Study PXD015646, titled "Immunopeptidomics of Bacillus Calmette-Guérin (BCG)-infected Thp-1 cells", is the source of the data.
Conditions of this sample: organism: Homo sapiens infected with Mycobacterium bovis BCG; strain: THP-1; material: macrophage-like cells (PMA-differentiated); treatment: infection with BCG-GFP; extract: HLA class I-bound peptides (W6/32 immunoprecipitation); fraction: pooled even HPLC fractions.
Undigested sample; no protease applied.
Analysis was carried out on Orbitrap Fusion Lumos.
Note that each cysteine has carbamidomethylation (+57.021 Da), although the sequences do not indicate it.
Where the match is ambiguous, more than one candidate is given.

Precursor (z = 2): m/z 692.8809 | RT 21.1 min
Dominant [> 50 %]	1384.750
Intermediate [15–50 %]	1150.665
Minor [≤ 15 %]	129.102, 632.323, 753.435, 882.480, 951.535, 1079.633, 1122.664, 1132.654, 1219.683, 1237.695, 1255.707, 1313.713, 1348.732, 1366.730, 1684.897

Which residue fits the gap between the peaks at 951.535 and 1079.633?
The distance between the peaks is 128.098, which fits the residue mass of lysine (K), 128.095.

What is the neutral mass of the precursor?
By the relation M = (m/z − 1.00728) × 2, M is 1383.747 Da.

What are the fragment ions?
y6 = 632.32, y12 = 1313.71, b7 = 753.44, b9 +PT = 951.54, b10 +K = 1079.63, b11 +A = 1150.67, b12 +S = 1237.70, b11-H2O = 1132.65, b12-H2O = 1219.68, a11 = 1122.66, prec = 1384.75

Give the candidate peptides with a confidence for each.
APKRTQAPTKASE
Confidence: 99%
Alternatives: none found

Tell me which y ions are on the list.
y6 and y12.

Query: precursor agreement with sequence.
The calculated value is m/z 692.8808, and the resulting error is +0.2 ppm.

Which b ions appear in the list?
b7, b9, b10, b11 and b12.

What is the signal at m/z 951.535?
Peak m/z 951.535 -> b9: the first 9 residues (APKRTQAPT), charge 1+.